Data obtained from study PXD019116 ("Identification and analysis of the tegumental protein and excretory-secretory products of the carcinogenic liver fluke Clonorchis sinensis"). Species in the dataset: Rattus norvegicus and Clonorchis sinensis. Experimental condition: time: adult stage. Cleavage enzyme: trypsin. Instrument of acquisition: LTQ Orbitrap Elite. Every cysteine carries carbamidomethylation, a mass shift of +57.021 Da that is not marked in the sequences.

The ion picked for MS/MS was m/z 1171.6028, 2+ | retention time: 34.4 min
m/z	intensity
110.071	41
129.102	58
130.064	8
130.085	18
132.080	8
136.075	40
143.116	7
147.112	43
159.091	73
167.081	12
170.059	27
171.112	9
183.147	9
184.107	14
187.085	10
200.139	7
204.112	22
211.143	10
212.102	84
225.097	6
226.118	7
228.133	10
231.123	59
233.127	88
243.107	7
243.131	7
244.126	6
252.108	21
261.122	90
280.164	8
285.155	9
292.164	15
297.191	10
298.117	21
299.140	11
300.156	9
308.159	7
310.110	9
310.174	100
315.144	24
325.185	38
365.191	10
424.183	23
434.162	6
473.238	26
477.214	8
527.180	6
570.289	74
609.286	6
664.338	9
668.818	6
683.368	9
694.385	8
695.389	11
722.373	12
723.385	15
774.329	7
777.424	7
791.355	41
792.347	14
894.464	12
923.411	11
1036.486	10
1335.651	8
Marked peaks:
y1 147.11
y2 310.17
y3 473.24
y4 570.29
y5 683.37
y7 894.46
b2 315.14
b7 923.41
b8 1036.49
b11 1335.65
y1-18 129.10
y1-17 130.09
y2-18 292.16
b2-17 298.12
b4-17 527.18
b6-18 791.36
b6-17 792.35
int(LG-28) 143.12
int(LG) 171.11
int(LP-28) 183.15
int(PN-28) 184.11
int(NL-28) 200.14
int(LP) 211.14
int(PN) 212.10
int(NL) 228.13
int(PY-28) 233.13
int(QN) 243.11
int(LE) 243.13
int(DK) 244.13
int(HN) 252.11
int(PY) 261.12
int(NLG) 285.16
int(GLE) 300.16
int(LPN) 325.19
int(HNL) 365.19
int(PYY) 424.18
Imm-H 110.07
Imm-Y 136.08
Imm-W 159.09
Call: WQNDKHNLGLELPNLPYYK (prob. 0.99)
Modifications: none | Theoretical neutral mass: 2341.1855 Da | Bond coverage: 10 of 18 | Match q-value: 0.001 | Observed mass: 2341.191 Da